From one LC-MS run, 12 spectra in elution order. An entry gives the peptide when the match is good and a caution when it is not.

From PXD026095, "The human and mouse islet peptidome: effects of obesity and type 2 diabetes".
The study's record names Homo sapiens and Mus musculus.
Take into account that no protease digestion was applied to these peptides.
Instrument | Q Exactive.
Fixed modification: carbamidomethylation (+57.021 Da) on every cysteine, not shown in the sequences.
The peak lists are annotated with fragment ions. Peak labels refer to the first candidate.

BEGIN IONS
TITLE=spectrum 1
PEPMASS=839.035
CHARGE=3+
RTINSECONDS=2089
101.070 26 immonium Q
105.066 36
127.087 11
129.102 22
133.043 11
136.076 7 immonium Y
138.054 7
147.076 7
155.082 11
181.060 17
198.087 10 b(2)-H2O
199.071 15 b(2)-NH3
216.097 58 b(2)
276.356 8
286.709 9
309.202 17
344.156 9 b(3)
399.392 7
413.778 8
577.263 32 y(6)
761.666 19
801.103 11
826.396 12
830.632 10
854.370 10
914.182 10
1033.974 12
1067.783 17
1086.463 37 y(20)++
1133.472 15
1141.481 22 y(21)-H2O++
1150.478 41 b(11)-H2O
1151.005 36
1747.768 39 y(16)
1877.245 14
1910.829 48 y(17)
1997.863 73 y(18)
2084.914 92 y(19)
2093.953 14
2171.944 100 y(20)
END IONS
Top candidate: SQQSSSYGQQSSFRQDHPSSMGV
Match confidence: highly likely

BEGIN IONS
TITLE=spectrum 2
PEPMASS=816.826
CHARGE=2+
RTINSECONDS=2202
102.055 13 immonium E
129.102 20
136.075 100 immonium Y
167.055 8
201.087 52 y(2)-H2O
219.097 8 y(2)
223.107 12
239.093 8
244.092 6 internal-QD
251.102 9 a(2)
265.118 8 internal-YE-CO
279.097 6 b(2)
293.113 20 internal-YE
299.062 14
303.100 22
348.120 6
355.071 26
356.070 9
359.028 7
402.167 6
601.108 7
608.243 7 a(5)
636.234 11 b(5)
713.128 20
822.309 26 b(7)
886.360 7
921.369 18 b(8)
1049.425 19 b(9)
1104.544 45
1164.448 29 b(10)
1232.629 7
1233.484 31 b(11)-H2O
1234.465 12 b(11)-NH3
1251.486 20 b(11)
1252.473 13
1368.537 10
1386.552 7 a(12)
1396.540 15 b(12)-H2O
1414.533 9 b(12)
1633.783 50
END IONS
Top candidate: YDYGHGEVQDSYEA
Match confidence: almost certain

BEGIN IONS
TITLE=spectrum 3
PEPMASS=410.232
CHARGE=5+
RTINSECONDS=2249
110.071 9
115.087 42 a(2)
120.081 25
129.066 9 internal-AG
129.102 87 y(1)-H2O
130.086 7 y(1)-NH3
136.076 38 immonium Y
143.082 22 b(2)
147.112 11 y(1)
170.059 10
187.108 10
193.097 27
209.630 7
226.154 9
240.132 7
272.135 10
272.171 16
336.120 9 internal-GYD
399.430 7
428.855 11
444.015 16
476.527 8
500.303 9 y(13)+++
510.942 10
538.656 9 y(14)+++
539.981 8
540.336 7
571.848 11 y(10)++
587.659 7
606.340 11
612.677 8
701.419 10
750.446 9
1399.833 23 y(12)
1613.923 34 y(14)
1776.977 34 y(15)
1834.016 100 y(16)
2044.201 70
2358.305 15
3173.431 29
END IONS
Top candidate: AAAGYDVEKNNSRIKLGLK
Match confidence: about even
Alternative assignments: AAAGYDVEKNNSRIKLGIK - about even
I/L variants: identical fragment masses.

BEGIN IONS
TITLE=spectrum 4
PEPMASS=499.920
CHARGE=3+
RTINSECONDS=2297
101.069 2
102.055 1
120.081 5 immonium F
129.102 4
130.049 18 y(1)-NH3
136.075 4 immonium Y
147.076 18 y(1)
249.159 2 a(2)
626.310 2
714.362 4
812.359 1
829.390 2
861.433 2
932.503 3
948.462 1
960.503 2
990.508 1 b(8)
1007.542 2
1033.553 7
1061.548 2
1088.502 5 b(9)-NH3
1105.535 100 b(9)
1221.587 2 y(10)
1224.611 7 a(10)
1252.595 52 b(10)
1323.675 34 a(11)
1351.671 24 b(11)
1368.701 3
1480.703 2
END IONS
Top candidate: YLDSRRAQDFVQ
Match confidence: highly likely

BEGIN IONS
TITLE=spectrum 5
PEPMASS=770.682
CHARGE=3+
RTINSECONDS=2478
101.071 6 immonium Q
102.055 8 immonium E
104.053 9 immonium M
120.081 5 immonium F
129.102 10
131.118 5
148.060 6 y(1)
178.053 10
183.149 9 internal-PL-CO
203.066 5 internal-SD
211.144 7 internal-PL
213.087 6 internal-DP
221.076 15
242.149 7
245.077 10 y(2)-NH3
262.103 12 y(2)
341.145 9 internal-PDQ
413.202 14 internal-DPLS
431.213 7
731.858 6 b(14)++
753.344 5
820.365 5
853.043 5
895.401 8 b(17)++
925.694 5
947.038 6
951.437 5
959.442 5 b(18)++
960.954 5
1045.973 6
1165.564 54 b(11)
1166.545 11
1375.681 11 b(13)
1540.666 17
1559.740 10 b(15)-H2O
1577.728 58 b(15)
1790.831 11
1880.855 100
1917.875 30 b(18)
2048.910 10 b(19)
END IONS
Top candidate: KSRSFSASQADPLSDPDQMNE
Match confidence: highly likely

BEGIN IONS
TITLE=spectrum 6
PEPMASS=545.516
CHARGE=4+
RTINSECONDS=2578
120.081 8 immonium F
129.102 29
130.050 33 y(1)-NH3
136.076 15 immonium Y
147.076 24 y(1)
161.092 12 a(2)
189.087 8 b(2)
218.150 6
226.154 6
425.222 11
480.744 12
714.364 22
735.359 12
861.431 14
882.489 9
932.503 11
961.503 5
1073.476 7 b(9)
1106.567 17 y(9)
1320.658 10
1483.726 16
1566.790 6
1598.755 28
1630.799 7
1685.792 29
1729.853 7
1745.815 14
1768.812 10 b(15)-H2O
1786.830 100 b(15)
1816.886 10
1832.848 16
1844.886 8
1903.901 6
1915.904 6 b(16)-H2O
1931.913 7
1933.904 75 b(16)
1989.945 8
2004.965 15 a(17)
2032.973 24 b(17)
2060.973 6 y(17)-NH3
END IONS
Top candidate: TSDYSKYLDSRRAQDFVQ
Match confidence: highly likely

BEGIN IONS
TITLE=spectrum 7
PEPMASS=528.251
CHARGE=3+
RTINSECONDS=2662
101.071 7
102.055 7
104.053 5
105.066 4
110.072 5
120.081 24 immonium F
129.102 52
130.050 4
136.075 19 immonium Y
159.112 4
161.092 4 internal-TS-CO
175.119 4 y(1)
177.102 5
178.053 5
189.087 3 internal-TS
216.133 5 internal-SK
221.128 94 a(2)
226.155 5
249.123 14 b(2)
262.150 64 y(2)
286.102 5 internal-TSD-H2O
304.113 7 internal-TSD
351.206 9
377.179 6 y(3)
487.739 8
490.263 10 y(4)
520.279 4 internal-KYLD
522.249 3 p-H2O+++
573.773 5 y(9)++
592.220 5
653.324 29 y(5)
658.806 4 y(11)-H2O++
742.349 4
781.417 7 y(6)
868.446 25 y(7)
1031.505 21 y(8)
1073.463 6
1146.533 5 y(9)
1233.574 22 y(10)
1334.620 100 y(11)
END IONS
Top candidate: TFTSDYSKYLDSR
Match confidence: almost certain

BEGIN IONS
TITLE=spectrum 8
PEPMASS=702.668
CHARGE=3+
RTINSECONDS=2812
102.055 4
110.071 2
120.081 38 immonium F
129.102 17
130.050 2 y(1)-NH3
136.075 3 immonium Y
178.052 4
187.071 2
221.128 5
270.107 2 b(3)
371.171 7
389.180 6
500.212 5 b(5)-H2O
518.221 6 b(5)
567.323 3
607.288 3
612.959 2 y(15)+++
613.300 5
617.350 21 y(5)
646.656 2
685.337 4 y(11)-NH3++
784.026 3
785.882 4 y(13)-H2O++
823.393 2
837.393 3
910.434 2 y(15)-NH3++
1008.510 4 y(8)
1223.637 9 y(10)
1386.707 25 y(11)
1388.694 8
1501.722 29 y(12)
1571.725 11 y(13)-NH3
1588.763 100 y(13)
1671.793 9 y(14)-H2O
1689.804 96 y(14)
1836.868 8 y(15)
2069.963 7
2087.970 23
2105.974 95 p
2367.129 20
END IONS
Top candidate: [Gln->pyro-Glu]-QGTFTSDYSKYLDSRRAQ
Match confidence: highly likely

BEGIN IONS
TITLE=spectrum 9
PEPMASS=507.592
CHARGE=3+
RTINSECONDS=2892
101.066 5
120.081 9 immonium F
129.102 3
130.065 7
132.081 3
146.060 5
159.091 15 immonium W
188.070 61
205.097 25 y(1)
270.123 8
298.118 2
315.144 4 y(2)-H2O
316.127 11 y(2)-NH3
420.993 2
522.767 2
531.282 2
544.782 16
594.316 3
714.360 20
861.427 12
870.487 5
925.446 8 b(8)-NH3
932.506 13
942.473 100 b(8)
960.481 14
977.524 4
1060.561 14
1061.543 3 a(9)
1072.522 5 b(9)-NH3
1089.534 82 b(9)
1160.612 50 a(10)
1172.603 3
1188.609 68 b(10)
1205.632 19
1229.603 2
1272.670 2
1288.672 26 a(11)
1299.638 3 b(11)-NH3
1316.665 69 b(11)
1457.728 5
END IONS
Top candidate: LDSRRAQDFVQW
Match confidence: highly likely

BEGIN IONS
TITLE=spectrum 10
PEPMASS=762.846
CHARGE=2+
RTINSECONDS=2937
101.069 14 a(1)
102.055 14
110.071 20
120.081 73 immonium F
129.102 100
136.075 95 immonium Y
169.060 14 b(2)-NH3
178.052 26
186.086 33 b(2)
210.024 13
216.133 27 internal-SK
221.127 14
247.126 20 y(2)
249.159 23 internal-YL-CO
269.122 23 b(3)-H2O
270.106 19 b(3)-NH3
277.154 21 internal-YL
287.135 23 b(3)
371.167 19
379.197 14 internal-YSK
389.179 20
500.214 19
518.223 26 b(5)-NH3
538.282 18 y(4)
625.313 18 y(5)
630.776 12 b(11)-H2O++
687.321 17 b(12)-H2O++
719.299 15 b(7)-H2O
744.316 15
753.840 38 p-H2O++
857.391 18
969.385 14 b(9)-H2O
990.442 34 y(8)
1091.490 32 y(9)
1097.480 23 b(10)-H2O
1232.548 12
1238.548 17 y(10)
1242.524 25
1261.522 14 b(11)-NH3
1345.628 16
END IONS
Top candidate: QGTFTSDYSKYLD
Match confidence: almost certain

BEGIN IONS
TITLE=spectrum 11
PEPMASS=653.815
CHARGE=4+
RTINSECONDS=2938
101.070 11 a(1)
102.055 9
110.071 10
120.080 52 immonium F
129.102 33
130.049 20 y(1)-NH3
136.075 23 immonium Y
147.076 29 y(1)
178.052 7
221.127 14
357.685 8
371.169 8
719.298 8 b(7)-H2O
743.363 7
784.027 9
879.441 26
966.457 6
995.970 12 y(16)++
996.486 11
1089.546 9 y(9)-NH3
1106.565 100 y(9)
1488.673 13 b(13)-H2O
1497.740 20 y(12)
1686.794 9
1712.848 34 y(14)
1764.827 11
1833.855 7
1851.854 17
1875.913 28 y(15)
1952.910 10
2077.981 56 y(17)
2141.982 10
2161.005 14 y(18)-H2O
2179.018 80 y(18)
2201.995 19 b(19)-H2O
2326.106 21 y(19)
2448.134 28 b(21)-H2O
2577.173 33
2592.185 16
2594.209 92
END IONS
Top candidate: QGTFTSDYSKYLDSRRAQDFVQ
Match confidence: highly likely

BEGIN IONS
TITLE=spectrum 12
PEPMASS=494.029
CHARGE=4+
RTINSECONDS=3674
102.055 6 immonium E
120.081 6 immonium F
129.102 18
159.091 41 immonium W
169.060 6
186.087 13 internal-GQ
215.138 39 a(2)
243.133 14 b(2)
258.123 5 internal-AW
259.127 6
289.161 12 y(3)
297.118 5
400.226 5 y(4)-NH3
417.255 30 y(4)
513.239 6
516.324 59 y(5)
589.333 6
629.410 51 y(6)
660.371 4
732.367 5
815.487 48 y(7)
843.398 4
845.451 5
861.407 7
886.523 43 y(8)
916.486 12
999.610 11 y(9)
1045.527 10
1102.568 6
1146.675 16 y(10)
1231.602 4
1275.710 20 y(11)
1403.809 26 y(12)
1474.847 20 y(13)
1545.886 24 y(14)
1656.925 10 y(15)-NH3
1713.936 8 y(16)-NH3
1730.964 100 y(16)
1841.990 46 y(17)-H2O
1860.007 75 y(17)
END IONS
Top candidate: LEGQAAKEFIAWLVKGRG
Match confidence: almost certain